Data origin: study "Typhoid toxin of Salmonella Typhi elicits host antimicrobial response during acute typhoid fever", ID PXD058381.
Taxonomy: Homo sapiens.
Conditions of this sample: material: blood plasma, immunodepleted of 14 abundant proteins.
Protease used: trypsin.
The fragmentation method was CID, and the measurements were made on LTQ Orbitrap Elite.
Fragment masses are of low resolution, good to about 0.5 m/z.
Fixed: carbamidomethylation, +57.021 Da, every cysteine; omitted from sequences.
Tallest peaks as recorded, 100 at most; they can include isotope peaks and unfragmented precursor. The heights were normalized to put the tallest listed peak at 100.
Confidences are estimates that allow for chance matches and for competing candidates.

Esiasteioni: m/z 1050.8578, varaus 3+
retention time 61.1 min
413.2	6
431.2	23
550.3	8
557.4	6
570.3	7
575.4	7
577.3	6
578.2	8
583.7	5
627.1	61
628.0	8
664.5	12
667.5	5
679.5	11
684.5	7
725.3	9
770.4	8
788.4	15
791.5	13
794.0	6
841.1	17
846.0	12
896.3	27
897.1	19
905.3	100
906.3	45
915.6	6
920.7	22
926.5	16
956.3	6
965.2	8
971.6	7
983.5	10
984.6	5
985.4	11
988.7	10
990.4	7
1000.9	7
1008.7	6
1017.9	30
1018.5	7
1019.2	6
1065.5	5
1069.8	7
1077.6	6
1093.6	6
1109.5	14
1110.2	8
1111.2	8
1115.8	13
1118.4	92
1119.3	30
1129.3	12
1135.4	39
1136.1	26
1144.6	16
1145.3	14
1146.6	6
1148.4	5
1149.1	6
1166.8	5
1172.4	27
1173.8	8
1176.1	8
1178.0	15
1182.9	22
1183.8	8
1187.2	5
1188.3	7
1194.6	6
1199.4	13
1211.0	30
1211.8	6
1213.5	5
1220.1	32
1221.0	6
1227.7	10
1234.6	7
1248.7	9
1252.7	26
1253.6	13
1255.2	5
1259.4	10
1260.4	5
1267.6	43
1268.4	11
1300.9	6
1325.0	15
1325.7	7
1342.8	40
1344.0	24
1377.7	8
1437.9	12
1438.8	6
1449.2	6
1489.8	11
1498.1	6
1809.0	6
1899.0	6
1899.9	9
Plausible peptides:
* GMADQDGLKPTIDKPSEDSPPLEMLGPRR, probability 99%
Modifications: none; Molecular formula: C133H220N38O46S2; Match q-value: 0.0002; Protein: Inter-alpha-trypsin inhibitor heavy chain H1 (ITIH1, P19827); Position in protein: 613-641; Organism: Homo sapiens; Neutral mass: 3149.552 Da; Stretches of unproven order: G1-D4, Q5-D6, G7-L8, P15-E17, S19-P21, L22-R29
Identified fragments: 971.6 [y8], 1252.7 [y11], 627.1 [y11++], 684.5 [y12++], 841.1 [y15++], 1809.0 [y16], 905.3 [y16++], 1019.2 [y18++], 1069.8 [y19++], 1118.4 [y20++], 1267.6 [y23++], 926.5 [y25+++], 788.4 [b8], 1227.7 [b12], 1342.8 [b13], 1899.0 [b18], 770.4 [b8-H2O], 1325.0 [y24++ or b25-H2O++], 1253.6 [y11 isotope], 1344.0 [b13 isotope], 1899.9 [b18 isotope]